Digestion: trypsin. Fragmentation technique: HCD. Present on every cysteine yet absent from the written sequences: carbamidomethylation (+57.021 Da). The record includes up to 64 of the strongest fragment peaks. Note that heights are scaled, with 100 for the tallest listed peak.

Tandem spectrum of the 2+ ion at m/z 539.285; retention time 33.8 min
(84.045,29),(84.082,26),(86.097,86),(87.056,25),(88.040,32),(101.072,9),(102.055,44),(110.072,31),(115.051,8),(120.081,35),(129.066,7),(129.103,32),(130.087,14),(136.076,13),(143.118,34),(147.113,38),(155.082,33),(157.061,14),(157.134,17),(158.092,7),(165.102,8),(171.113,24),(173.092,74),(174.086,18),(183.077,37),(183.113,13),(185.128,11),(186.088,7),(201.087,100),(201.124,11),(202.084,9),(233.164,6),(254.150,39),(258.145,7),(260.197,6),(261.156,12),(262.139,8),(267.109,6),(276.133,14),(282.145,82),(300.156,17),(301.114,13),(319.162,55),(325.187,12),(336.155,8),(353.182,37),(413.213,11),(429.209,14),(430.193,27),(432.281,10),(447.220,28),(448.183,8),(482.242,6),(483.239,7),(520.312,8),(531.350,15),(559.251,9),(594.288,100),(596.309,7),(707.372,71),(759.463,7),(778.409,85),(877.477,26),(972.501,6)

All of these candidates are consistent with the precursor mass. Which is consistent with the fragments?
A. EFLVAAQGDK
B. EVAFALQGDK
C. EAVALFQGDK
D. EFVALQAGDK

C (EAVALFQGDK). Tally of matched b and y ions: 4 for A, 6 for B, 10 for C and 4 for D.

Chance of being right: 99%
Peak assignments:
| m/z | ion |
|---|---|
| 84.045 | imm. E-H2O |
| 84.082 | imm. K-NH3 |
| 86.097 | imm. L/I |
| 88.040 | imm. D |
| 101.072 | imm. Q |
| 102.055 | a1+ |
| 120.081 | imm. F |
| 129.103 | y1-H2O+ |
| 130.087 | y1-NH3+ |
| 143.118 | internal AV-CO |
| 147.113 | y1+ |
| 157.134 | internal AL-CO |
| 158.092 | internal QG-CO |
| 171.113 | internal AV |
| 173.092 | a2+ |
| 183.077 | b2-H2O+ |
| 185.128 | internal AL |
| 186.088 | internal QG |
| 201.087 | b2+ |
| 262.139 | y2+ |
| 276.133 | internal FQ |
| 282.145 | b3-H2O+ |
| 300.156 | b3+ |
| 301.114 | internal QGD |
| 319.162 | y3+ |
| 353.182 | b4-H2O+ |
| 429.209 | y4-H2O+ |
| 430.193 | y4-NH3+ |
| 447.220 | y4+ |
| 448.183 | internal FQGD |
| 594.288 | y5+ |
| 707.372 | y6+ |
| 778.409 | y7+ |
| 877.477 | y8+ |